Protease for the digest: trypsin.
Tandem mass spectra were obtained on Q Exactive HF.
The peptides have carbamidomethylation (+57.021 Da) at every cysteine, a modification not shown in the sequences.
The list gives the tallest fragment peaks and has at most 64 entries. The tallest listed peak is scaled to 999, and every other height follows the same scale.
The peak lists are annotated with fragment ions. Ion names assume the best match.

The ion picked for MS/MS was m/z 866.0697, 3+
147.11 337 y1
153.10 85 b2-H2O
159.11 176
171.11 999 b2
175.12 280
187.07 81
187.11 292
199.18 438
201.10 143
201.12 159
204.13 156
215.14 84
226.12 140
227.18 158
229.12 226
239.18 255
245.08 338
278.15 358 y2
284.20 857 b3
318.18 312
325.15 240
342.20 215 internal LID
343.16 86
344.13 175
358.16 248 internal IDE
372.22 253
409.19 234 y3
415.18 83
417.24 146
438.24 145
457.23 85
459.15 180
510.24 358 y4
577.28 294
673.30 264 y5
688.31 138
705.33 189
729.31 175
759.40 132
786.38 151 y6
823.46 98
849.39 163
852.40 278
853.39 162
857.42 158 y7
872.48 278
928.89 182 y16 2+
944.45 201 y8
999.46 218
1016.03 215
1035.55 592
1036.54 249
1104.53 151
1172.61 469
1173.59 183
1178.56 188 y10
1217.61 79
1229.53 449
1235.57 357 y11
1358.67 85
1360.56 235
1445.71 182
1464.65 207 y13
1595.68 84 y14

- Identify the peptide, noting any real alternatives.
  AVLIDEVCTMNDGPHSALYTMMK
Posterior probability: 0.99

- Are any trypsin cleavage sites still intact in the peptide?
  Missed sites: 0.